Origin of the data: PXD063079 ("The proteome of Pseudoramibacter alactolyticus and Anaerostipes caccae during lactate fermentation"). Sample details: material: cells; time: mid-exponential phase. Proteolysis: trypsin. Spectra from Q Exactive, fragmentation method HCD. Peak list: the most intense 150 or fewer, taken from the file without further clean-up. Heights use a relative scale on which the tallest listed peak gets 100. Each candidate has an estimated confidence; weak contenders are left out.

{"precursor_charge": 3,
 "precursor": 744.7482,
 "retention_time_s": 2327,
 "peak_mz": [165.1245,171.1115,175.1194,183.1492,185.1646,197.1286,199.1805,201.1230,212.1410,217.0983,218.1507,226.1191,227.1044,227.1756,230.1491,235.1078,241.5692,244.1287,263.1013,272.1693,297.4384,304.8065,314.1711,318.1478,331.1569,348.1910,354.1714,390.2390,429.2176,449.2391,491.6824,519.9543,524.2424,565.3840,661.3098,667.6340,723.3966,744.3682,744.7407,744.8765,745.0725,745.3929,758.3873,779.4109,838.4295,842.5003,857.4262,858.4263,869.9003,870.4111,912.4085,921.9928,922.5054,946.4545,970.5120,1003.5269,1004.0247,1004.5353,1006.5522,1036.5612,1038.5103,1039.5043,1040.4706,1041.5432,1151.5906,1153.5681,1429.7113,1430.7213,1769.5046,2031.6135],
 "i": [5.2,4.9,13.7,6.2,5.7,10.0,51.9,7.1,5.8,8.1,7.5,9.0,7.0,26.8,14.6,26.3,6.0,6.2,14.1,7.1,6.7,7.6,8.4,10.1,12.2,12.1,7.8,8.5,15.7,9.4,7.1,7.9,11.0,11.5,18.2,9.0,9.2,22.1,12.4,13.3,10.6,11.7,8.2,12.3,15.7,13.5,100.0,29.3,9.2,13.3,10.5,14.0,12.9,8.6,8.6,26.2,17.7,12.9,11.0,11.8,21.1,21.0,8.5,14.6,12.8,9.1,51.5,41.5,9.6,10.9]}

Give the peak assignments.
857.43: y7+, 199.18: a2+, 1429.71: y12+, 1430.72: y12+ M+1, 858.43: y7+ M+1, 227.18: b2+, 235.11: int(YA), 1003.53: y17++, 661.31: y5+, 1004.02: y17++ M+1, 429.22: y7++, 230.15: int(TK), 1041.54: y9+, 921.99: y16++, 175.12: y1+, 1004.54: y17++ M+2, 744.74: prec+++, 779.41: y13++, 331.16: y5++, 348.19: int(IYA), 524.24: y4+, 745.07: prec+++ M+1, 197.13: int(PV), 449.24: int(YALT), 226.12: int(PQ), 970.51: y8+, 390.24: b3+, 212.14: int(TK-H2O)

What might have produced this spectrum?
LIYALTKPQYAIPVHGEYR
Reliability: very high

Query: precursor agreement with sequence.
Theory gives m/z 744.7440; the error is then +5.6 ppm.

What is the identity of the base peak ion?
m/z 857.4262 corresponds to y7+, i.e. the last 7 residues (PVHGEYR), charge 1+.